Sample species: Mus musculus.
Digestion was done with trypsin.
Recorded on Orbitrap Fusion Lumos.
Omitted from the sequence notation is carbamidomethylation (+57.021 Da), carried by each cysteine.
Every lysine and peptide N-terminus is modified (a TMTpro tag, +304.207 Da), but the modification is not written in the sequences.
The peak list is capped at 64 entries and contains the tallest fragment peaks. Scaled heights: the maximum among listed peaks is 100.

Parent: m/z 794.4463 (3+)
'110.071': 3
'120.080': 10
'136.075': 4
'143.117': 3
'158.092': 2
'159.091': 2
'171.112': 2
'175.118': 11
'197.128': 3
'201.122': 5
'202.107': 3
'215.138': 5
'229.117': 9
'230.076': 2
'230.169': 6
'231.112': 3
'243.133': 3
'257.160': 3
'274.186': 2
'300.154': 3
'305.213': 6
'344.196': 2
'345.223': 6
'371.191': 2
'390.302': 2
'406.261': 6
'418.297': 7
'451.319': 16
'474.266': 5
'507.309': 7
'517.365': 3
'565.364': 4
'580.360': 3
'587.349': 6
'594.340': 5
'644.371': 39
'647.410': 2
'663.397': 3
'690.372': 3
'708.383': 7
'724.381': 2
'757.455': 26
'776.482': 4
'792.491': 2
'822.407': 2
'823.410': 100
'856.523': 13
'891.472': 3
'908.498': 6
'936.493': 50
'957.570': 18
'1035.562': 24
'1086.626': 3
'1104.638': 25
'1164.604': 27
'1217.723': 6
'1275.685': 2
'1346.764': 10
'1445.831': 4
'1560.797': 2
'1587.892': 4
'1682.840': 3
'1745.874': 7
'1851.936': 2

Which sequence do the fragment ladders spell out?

Charge 3+ and m/z 794.4463 put the neutral mass of the precursor at 2380.317 Da.

Reading the y ions from the C-terminus, with water plus a proton (19.018) as the start:
y1 175.118: +156.100 = R
y2 274.186: +99.068 = V
y3 345.223: +71.037 = A
y4 474.266: +129.043 = E
y5 587.349: +113.083 = L/I
y6 644.371: +57.022 = G
y7 757.455: +113.084 = L/I
y8 856.523: +99.068 = V
y9 957.570: +101.047 = T
y10 1104.638: +147.068 = F
y11 1217.723: +113.085 = L/I
y12 1346.764: +129.041 = E
y13 1445.831: +99.067 = V
Gap from the last y ion to MH+: 935.49 = an unread stretch

b-ion series, N-terminus onward, starting at 1.007 (a proton):
b1 406.261: +405.254 = T with the terminal +304.21
b2 507.309: +101.048 = T
b3 594.340: +87.031 = S
b4 708.383: +114.043 = N
b5 823.410: +115.027 = D
b6 936.493: +113.083 = L/I
b7 1035.562: +99.069 = V
b8 1164.604: +129.042 = E

Spectrum assigned to TTSNDIVEIFTVLGIEAVR (calc. 2380.317 Da). The ladders do not distinguish L from I.

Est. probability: 0.99
What each peak is:
- 120.080: immonium F
- 143.117: internal LG-CO
- 158.092: y1-NH3
- 171.112: internal LG
- 175.118: y1
- 201.122: internal TV
- 215.138: internal EI-CO
- 229.117: internal DI
- 230.076: internal ND
- 243.133: internal EI
- 257.160: y2-NH3
- 274.186: y2
- 300.154: internal GIE
- 305.213: tag ion
- 345.223: y3
- 371.191: internal GIEA
- 406.261: b1
- 474.266: y4
- 507.309: b2
- 587.349: y5
- 594.340: b3
- 644.371: y6
- 690.372: b4-H2O
- 708.383: b4
- 757.455: y7
- 823.410: b5
- 856.523: y8
- 908.498: a6
- 936.493: b6
- 957.570: y9
- 1035.562: b7
- 1086.626: y10-H2O
- 1104.638: y10
- 1164.604: b8
- 1217.723: y11
- 1346.764: y12
- 1445.831: y13